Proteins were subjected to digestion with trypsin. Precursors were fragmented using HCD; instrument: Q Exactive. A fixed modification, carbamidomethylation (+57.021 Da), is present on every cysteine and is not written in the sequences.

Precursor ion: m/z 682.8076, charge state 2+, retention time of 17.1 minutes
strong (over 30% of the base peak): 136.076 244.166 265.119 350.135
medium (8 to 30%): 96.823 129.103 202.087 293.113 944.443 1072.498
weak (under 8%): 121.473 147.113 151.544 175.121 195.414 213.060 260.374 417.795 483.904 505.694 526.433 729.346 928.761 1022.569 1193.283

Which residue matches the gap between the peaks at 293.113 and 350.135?
The difference is 57.022, which corresponds to glycine (G), residue mass 57.021.

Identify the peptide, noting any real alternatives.
YEGAGSANENQPK
Probability: 99%

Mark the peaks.
imm(Y) (136.076), a2+ (265.119), y2+ (244.166), b3+ (350.135), b2+ (293.113), y1-H2O+ (129.103), y9+ (944.443), y11+ (1072.498), y6+ (729.346), y1+ (147.113)